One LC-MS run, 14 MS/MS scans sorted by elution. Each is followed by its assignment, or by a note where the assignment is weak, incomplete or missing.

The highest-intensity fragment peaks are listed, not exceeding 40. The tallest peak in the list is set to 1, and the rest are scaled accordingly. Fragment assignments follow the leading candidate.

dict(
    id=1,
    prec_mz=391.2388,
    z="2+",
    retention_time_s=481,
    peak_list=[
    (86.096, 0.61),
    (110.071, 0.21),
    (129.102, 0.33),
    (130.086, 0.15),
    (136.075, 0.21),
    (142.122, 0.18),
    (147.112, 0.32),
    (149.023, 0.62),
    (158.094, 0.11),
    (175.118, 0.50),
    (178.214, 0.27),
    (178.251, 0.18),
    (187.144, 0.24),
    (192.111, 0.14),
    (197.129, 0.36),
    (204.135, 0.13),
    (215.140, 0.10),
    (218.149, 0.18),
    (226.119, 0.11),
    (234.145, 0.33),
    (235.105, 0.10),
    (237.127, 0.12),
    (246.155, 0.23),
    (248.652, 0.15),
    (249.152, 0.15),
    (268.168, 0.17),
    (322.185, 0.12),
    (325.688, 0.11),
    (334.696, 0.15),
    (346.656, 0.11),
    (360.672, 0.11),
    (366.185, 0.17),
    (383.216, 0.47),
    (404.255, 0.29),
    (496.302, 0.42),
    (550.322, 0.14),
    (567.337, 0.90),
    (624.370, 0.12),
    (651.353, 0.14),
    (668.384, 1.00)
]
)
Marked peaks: 175.118 (y1 +R) | 246.155 (y2 +A) | 383.216 (y3 +H) | 496.302 (y4 +I) | 248.652 (y4++) | 567.337 (y5 +A) | 668.384 (y6 +T) | 334.696 (y6++) | 215.140 (b2 +IT) | 158.094 (y1-NH3) | 366.185 (y3-NH3) | 651.353 (y6-NH3) | 325.688 (y6-H2O++) | 197.129 (b2-H2O) | 268.168 (b3-H2O) | 187.144 (a2) | 322.185 (internal-AIH) | 86.096 (imm. L/I) | 110.071 (imm. H)
Best hit: ITAIHAR
Confidence: good
Theoretical neutral mass: 780.4606 Da; Error: +3.1 ppm; Backbone bonds with an ion: 6 of 6; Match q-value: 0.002; Measured neutral mass: 780.463 Da

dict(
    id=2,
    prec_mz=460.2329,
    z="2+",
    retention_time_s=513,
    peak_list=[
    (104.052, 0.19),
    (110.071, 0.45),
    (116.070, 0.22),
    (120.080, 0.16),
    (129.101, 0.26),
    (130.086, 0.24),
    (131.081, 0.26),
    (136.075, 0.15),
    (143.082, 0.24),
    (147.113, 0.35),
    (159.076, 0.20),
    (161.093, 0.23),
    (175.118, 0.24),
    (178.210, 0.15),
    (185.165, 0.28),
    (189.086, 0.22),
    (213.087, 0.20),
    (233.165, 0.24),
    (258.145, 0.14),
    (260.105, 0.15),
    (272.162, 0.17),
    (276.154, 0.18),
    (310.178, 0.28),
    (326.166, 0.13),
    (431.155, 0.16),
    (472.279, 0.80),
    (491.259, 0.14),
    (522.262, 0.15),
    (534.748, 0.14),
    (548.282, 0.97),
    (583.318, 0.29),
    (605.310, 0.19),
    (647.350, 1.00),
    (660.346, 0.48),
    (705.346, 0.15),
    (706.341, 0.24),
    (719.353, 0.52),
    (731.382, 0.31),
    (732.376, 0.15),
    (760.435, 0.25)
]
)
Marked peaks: 147.113 (y1 +K) | 276.154 (y2 +E) | 472.279 (y4 +PV) | 731.382 (y6 +MQ) | 189.086 (b2 +ST) | 129.101 (y1-H2O) | 130.086 (y1-NH3) | 258.145 (y2-H2O) | 431.155 (b4-NH3) | 161.093 (a2) | 104.052 (imm. M)
Best hit: STMQPVEK
Confidence: fair
Measured neutral mass: 918.451 Da

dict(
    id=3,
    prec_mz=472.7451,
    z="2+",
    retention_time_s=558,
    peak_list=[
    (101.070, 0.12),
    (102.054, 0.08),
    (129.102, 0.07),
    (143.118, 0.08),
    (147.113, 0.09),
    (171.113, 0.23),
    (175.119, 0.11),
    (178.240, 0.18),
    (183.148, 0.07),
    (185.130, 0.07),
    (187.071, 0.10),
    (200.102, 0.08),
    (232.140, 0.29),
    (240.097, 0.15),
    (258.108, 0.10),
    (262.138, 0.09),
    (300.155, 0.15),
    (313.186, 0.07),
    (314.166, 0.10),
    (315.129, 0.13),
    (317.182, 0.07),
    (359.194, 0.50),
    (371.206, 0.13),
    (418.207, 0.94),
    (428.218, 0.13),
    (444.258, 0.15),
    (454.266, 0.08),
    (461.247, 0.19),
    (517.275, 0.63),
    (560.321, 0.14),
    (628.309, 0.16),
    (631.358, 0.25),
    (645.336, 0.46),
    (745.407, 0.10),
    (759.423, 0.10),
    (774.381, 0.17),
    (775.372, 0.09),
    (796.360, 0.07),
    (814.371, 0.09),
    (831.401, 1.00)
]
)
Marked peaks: none made
Best hit: no confident match
Measured neutral mass: 943.476 Da

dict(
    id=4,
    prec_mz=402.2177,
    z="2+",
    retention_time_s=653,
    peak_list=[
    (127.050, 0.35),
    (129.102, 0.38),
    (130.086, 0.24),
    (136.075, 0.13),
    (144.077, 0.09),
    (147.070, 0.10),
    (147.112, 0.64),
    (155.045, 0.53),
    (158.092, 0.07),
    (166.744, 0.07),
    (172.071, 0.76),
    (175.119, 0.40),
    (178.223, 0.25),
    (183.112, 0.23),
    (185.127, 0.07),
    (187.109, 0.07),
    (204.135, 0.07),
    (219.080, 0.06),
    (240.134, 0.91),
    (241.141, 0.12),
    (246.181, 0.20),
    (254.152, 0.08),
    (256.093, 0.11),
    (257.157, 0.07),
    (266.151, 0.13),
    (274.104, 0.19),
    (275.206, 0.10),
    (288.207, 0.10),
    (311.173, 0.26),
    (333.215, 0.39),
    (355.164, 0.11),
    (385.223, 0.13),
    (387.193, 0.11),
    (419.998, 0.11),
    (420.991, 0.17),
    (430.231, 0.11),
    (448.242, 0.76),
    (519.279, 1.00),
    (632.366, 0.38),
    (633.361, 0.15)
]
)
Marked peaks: 147.112 (y1 +K) | 246.181 (y2 +V) | 333.215 (y3 +S) | 519.279 (y5 +GE) | 632.366 (y6 +L) | 172.071 (b2 +GN) | 129.102 (y1-H2O) | 130.086 (y1-NH3) | 155.045 (b2-NH3) | 144.077 (a2) | 257.157 (a3) | 187.109 (internal-SV) | 256.093 (internal-GES-H2O) | 274.104 (internal-GES)
Best hit: GNLGESVK
Confidence: fair
Measured neutral mass: 802.421 Da

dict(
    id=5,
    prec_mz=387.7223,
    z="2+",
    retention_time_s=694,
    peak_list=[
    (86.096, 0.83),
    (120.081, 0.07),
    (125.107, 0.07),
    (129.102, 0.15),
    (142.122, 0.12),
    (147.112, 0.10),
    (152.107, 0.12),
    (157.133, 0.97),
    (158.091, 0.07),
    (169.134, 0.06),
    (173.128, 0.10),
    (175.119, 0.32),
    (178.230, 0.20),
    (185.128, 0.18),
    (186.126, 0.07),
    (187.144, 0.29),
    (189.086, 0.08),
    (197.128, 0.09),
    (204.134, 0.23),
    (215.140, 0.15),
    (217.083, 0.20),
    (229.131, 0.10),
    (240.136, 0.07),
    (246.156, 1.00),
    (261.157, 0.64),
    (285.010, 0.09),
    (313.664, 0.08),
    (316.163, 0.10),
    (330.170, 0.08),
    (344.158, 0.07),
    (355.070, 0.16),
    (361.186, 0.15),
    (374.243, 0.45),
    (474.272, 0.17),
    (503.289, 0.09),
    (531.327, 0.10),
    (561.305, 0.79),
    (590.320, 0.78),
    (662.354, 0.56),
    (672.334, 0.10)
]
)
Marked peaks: 147.112 (y1 +K) | 204.134 (y2 +G) | 261.157 (y3 +G) | 374.243 (y4 +I) | 503.289 (y5 +E) | 590.320 (y6 +S) | 185.128 (b2 +AL) | 129.102 (y1-H2O) | 186.126 (y2-H2O) | 157.133 (a2) | 189.086 (internal-SE-CO) | 217.083 (internal-SE) | 86.096 (imm. L/I)
Best hit: ALSEIGGK
Confidence: good
Theoretical neutral mass: 773.4283 Da; Error: +2.2 ppm; Backbone bonds with an ion: 6 of 7; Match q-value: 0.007; Measured neutral mass: 773.430 Da

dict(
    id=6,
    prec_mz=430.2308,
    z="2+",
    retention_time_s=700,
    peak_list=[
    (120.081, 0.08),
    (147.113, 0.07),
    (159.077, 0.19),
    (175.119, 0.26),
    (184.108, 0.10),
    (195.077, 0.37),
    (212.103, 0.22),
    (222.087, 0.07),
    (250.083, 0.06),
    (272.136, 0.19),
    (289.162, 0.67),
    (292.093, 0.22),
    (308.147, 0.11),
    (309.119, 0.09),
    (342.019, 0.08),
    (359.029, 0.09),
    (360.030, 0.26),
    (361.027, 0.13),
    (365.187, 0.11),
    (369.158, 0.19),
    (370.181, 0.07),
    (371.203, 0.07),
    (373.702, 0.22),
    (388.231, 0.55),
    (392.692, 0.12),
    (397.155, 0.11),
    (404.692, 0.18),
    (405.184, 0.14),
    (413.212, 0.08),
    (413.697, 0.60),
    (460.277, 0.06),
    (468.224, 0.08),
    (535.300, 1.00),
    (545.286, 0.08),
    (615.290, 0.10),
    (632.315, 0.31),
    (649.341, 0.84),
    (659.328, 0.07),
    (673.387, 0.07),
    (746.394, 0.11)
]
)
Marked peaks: 147.113 (y1 +K) | 460.277 (y4 +EAI) | 673.387 (y6 +NV) | 159.077 (a2)
Best hit: DANVEAIK
Confidence: tentative
Measured neutral mass: 858.447 Da
Probably co-isolated: NPNFVNR [z=2] - 175.119 (y1) | 212.103 (b2) | 289.162 (y2) | 388.231 (y3) | 535.300 (y4) | 649.341 (y5) | 746.394 (y6)

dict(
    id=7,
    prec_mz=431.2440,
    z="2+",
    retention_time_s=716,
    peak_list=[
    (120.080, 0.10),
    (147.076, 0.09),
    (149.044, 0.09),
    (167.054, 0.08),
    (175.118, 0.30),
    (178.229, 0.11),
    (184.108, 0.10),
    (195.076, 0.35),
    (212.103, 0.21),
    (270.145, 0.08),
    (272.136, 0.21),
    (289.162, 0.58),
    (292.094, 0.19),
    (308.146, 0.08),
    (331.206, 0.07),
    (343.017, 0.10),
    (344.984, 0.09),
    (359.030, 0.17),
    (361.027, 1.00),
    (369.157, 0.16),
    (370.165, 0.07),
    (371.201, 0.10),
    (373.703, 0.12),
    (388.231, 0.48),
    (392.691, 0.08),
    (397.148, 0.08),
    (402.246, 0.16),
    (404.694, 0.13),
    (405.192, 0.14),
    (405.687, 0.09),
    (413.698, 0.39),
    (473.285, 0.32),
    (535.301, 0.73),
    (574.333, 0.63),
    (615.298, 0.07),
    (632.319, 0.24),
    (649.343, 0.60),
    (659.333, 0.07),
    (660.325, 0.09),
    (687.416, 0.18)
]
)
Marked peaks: 175.118 (y1 +R) | 331.206 (y3 +GV) | 402.246 (y4 +A) | 473.285 (y5 +A) | 574.333 (y6 +T) | 687.416 (y7 +L) | 270.145 (b3-H2O) | 147.076 (a2)
Best hit: SSLTAAGVR
Confidence: firm
Theoretical neutral mass: 860.4716 Da; Error: +2.2 ppm; Backbone bonds with an ion: 6 of 8; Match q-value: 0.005; Measured neutral mass: 860.473 Da

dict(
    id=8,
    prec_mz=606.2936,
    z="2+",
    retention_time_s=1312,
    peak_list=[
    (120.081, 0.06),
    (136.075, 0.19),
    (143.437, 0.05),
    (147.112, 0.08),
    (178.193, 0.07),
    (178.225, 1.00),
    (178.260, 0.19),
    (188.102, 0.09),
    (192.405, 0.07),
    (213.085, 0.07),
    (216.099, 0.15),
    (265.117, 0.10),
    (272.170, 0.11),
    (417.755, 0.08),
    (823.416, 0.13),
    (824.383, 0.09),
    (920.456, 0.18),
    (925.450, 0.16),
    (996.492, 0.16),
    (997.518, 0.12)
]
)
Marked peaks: 147.112 (y1 +K) | 925.450 (y8) | 996.492 (y9 +A) | 216.099 (b2 +NT) | 188.102 (a2)
Best hit: NTATSSMQLMK
Confidence: good
Theoretical neutral mass: 1210.5686 Da; Error: +3.3 ppm; Backbone bonds with an ion: 3 of 10; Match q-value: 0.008; Measured neutral mass: 1210.573 Da

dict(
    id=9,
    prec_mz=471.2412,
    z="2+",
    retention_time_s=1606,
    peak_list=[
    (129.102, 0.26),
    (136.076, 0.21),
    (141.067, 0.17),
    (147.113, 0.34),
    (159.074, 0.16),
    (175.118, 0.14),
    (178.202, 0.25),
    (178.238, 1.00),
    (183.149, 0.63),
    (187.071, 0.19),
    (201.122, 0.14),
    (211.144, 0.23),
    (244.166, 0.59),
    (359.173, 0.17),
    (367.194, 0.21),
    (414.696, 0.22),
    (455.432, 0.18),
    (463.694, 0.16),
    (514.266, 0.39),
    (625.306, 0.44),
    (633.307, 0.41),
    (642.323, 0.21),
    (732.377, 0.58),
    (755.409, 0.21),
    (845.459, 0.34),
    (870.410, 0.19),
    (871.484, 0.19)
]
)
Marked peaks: 147.113 (y1 +K) | 367.194 (y3 +GY) | 514.266 (y4 +F) | 642.323 (y5 +Q) | 755.409 (y6 +L) | 187.071 (b2 +AD) | 129.102 (y1-H2O) | 159.074 (a2) | 136.076 (imm. Y)
Best hit: ADLQFGYK
Confidence: good
Theoretical neutral mass: 940.4654 Da; Error: +2.6 ppm; Backbone bonds with an ion: 5 of 7; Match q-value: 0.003; Measured neutral mass: 940.468 Da

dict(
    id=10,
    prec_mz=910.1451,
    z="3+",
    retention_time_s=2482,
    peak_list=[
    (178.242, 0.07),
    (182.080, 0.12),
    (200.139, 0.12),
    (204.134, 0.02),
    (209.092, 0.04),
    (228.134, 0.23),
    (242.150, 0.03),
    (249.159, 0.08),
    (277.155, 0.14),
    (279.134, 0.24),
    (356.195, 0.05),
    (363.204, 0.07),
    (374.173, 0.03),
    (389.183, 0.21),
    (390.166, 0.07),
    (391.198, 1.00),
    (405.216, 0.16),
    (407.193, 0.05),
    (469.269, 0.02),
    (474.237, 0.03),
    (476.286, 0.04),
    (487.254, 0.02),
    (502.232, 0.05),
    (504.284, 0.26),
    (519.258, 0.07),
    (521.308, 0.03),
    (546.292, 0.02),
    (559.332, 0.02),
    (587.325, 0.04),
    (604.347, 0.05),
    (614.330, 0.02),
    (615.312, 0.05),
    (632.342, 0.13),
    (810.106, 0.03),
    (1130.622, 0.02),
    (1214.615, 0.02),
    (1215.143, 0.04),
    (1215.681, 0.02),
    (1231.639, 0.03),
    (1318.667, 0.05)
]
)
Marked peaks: none made
Best hit: unknown
Measured neutral mass: 2727.413 Da

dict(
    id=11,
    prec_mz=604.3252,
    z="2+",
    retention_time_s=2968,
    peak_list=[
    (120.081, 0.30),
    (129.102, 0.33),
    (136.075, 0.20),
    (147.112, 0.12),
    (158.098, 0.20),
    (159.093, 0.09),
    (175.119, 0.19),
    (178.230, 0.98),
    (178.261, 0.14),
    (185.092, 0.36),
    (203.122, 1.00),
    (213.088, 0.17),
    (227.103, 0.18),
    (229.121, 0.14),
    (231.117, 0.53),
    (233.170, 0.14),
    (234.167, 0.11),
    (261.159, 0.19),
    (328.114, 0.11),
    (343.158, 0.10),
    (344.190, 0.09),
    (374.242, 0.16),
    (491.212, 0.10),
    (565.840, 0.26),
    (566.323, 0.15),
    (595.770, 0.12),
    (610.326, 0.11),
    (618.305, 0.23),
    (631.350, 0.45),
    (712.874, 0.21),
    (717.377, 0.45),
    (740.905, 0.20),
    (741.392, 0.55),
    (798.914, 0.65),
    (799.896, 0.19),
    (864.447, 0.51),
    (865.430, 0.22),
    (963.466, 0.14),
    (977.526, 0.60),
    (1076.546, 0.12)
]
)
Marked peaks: 147.112 (y1 +K) | 261.159 (y2 +N) | 374.242 (y3 +L) | 618.305 (y5 +DE) | 717.377 (y6 +V) | 864.447 (y7 +F) | 977.526 (y8 +L) | 231.117 (b2 +MV) | 129.102 (y1-H2O) | 203.122 (a2) | 491.212 (internal-FVDE) | 120.081 (imm. F)
Best hit: MVLFVDELNK
Confidence: firm
Theoretical neutral mass: 1206.6318 Da; Error: +3.3 ppm; Backbone bonds with an ion: 7 of 9; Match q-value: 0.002; Measured neutral mass: 1206.636 Da

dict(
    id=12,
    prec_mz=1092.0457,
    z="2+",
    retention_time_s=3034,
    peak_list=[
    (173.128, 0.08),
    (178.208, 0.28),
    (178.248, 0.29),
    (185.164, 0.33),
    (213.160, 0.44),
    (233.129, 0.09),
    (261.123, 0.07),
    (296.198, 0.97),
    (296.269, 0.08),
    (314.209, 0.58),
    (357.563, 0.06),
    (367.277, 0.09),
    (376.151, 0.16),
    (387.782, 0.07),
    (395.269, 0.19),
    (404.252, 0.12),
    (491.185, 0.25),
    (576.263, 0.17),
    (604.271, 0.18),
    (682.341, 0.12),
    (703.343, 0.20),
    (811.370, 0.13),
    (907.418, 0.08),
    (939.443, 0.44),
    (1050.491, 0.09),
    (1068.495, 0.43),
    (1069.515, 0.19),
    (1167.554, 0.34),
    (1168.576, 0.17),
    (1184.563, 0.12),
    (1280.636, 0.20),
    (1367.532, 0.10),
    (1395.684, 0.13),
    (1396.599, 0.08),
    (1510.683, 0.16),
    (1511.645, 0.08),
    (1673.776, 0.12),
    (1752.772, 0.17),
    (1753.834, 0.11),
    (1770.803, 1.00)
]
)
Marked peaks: none made
Best hit: no confident match
Measured neutral mass: 2182.077 Da

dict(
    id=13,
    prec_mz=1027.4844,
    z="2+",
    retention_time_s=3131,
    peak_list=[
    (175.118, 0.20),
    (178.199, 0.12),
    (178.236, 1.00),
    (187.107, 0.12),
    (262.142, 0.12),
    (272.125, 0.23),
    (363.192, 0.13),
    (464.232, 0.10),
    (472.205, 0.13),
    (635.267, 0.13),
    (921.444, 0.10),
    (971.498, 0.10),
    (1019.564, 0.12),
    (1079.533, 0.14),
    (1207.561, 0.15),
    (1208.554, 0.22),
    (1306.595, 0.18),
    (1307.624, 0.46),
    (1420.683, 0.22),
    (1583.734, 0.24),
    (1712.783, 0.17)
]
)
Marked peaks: none made
Best hit: no reliable match
Measured neutral mass: 2052.954 Da

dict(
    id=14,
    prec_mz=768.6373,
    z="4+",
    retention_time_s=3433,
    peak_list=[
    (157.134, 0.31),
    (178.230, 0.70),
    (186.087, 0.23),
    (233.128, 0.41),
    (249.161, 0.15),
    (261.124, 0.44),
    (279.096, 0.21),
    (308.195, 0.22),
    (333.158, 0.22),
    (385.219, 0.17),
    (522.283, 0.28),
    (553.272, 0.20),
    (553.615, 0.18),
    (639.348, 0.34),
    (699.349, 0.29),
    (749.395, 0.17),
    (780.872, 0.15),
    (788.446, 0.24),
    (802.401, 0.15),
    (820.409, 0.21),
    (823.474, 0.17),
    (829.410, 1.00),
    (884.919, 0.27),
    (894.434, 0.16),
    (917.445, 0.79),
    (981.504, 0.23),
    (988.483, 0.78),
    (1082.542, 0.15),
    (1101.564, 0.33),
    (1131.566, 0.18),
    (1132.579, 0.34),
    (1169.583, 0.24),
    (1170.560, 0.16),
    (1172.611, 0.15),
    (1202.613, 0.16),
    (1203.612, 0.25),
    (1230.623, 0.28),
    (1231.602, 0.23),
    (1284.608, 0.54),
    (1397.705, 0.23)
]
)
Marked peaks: none made
Best hit: unassigned
Measured neutral mass: 3070.520 Da

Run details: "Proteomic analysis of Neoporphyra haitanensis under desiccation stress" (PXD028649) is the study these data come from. The sample was obtained from Pyropia haitanensis. Recorded for this sample: material: thalli; treatment: hydrated (control). Proteins were subjected to digestion with trypsin. Instrument and fragmentation method: Orbitrap Fusion Lumos, HCD.